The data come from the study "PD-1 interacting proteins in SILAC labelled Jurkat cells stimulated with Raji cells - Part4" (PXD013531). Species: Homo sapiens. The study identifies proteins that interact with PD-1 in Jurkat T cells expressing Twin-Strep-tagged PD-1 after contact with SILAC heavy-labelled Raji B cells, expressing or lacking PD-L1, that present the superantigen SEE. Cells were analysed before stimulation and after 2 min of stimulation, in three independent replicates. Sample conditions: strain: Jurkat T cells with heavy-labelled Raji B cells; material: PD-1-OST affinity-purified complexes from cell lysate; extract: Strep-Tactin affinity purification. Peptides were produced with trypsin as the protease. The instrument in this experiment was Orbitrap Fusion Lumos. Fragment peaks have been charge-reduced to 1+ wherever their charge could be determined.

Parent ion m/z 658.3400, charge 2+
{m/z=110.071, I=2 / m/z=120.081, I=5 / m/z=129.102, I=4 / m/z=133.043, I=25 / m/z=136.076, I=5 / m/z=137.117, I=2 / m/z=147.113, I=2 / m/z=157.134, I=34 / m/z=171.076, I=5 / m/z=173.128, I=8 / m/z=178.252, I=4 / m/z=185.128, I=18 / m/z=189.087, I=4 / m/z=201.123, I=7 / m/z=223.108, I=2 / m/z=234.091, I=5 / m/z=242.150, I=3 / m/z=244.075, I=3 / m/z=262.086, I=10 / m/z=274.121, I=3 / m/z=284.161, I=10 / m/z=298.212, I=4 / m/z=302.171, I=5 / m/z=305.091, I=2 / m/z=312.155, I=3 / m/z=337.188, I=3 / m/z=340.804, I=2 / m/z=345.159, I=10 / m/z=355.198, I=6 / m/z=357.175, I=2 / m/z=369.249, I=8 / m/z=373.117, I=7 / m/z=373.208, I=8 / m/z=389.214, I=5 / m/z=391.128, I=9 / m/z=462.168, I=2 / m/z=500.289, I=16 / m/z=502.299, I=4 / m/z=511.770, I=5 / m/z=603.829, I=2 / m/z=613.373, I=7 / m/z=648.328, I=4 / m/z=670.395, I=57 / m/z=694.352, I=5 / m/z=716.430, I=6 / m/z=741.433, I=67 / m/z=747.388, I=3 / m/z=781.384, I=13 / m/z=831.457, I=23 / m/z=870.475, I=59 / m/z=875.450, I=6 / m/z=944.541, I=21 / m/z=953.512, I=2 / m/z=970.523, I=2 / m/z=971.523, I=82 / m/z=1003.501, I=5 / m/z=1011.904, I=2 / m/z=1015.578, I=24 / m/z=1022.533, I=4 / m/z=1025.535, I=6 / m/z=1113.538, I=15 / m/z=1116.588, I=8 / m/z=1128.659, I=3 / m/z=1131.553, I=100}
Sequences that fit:
1) AIC[+57.0215]TEAGLMALR[+10.0083] (very high)
Modified residues: carbamidomethylation on C3 and a heavy SILAC label on R12 | Formula: C48[13C]6H96N12[15N]4O17S2 | Theoretical neutral mass: 1314.6663 Da | Mass error: -0.7 ppm | Bond coverage: 10 of 11 | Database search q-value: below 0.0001
Fragment ions: 133.043 -> imm. C(cam), 157.134 -> a2, 185.128 -> b2, 234.091 -> C[+57.0215]T-CO internal, 242.150 -> AGL internal, 244.075 -> C[+57.0215]T-H2O internal, 262.086 -> C[+57.0215]T internal, 274.121 -> IC[+57.0215] internal, 298.212 -> y2, 345.159 -> b3, 369.249 -> y3, 373.117 -> C[+57.0215]TE-H2O internal, 391.128 -> C[+57.0215]TE internal, 462.168 -> C[+57.0215]TEA internal, 500.289 -> y4, 613.373 -> y5, 670.395 -> y6, 741.433 -> y7, 870.475 -> y8, 953.512 -> y9-H2O, 971.523 -> y9, 1113.538 -> b11-H2O, 1131.553 -> b11